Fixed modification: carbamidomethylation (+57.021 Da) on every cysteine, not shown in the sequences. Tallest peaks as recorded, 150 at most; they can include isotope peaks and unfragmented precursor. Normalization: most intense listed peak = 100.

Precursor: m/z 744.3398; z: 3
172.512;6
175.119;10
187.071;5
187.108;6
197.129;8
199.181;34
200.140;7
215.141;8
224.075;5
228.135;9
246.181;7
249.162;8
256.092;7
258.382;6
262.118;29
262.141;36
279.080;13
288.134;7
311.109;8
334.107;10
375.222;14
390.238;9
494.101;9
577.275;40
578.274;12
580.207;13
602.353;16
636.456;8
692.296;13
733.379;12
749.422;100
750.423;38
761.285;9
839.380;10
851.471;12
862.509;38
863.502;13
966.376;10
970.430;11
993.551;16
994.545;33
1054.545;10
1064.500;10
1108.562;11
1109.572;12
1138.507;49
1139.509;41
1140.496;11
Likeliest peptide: ADM(ox)YTYGFGTDMLFNIIDK (prob. 99%)
Mods: oxidation on M3
Monoisotopic mass: 2229.9962 Da
Explained intensity: 43%
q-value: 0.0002
Neutral mass: 2229.998 Da
Order not fixed by the main ion series: A1-D2, Y4-Y6, G7-T10, N15-I16, D18-K19
Assigned peaks: y2 (262.141); y3 (375.222); y5 (602.353); y6 (749.422); y7 (862.509); y8 (993.551); y9 (1108.562); b2 (187.071); b3 (334.107); b6 (761.285); b5-H2O (580.207); internal GFG (262.118); y6 iso1 (750.423); y9 iso1 (1109.572)

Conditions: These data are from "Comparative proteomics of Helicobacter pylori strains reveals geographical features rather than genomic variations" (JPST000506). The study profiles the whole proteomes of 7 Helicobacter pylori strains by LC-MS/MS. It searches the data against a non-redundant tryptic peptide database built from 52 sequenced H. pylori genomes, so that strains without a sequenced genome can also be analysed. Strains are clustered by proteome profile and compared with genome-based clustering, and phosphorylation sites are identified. Sample details: organism: Helicobacter pylori. The protease used was trypsin.